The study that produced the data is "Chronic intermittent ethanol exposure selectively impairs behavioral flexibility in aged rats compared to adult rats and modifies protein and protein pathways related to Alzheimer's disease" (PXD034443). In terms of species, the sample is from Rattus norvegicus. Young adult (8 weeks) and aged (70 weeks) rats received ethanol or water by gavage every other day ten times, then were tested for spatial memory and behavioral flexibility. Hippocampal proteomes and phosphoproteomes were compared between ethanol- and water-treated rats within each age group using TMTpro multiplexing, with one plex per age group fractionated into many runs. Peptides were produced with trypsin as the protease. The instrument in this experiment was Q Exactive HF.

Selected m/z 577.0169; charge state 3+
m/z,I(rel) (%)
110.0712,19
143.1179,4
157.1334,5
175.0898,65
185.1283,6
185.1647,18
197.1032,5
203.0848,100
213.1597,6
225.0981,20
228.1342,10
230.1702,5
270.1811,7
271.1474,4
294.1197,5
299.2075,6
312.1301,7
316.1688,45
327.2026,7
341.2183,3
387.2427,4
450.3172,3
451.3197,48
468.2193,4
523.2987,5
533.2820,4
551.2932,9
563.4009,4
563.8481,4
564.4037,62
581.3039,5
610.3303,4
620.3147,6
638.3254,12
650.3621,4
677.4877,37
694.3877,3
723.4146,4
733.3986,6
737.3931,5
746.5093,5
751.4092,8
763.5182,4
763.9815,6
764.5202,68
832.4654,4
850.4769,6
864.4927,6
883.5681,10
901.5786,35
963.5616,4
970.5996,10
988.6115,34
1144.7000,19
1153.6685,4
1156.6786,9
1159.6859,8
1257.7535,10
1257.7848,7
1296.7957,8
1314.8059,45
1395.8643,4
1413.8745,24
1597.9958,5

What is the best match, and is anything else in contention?
1. MALVGLGVSHSILK[TMTpro] 0.99

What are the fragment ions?
ion	m/z
y1 +K[TMTpro]	451.3197
y2 +L	564.4037
y3 +I	677.4877
y4 +S	764.5202
y5 +H	901.5786
y6 +S	988.6115
y8 +GV	1144.7000
y9 +L	1257.7848
y10 +G	1314.8059
y11 +V	1413.8745
y12++ +L	763.9815
y13 +A	1597.9958
b2 +MA	203.0848
b3 +L	316.1688
y4-H2O	746.5093
y5-H2O	883.5681
y6-H2O	970.5996
y8-H2O++	563.8481
y10-H2O	1296.7957
y11-H2O	1395.8643
b8-H2O	723.4146
a2	175.0898
internal AL-CO	157.1334
internal AL	185.1283
internal LV-CO	185.1647
internal SH-CO	197.1032
internal LV	213.1597
internal SH	225.0981
internal GLG	228.1342
internal LVG	270.1811
internal SHS-H2O	294.1197
internal SHS	312.1301
internal VGLG	327.2026
internal ALVG	341.2183
immonium H	110.0712

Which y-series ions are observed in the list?
y1, y2, y3, y4, y5, y6, y8, y9, y10, y11, y12 and y13.

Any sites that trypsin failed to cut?
None present.

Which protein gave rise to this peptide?
Cytochrome b-c1 complex subunit 2, mitochondrial (Uqcrc2, P32551), residues 217 to 230.

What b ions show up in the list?
b2 and b3.